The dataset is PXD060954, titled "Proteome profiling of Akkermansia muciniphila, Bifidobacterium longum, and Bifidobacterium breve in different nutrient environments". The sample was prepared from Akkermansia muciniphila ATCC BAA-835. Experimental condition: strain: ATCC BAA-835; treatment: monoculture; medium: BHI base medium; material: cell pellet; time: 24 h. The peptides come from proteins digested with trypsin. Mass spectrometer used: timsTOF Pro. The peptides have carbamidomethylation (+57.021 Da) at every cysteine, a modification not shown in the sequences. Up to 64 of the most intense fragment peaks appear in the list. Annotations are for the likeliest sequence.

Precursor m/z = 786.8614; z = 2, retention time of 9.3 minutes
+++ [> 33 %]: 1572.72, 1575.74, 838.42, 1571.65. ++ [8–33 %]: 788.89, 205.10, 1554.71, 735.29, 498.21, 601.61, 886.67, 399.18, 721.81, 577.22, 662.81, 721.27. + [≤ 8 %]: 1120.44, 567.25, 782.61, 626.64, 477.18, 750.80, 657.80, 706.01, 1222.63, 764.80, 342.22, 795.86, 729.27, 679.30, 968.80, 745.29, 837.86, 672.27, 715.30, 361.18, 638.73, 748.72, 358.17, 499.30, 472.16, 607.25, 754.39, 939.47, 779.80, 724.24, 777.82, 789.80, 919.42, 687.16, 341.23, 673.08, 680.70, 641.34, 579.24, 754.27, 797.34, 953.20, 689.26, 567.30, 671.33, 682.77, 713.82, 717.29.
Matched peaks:
mz,ion
838.42,y8
939.47,y9
577.22,b5
735.29,b7
717.29,b7-H2O
1572.72,parent
Candidate sequences:
#1 MTDQTGTPSSPEPPK (tentative)